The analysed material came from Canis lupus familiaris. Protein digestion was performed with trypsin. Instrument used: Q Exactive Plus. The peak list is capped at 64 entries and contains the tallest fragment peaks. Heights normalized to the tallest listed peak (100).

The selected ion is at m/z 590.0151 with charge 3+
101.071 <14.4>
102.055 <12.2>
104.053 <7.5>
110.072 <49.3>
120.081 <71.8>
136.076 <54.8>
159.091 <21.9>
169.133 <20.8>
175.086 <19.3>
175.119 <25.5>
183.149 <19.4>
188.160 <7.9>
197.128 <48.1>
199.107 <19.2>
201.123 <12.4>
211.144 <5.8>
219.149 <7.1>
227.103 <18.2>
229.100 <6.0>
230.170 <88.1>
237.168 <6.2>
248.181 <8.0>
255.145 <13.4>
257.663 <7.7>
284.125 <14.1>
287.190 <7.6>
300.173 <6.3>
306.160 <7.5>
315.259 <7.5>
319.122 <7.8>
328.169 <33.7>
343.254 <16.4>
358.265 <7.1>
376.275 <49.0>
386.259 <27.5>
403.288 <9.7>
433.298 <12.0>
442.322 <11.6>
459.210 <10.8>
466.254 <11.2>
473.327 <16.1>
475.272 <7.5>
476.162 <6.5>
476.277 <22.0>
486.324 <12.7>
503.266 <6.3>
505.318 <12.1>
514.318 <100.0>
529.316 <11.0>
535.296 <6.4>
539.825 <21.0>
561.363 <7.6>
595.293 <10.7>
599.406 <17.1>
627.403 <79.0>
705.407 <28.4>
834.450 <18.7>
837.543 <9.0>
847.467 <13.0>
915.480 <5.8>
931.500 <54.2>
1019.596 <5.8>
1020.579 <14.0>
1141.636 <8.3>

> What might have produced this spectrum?
  (+229.16)-GVQIPLPEGINFVR 0.99

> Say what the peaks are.
101.07 immonium Q; 102.06 immonium E; 120.08 immonium F; 175.12 y1; 230.17 tag ion; 284.13 internal PEG; 287.19 b1; 358.27 a2; 386.26 b2; 466.25 y8^2; 486.32 a3; 514.32 b3; 535.30 y4; 599.41 a4; 627.40 b4; 705.41 y6; 834.45 y7; 837.54 b6; 931.50 y8; 1141.64 y10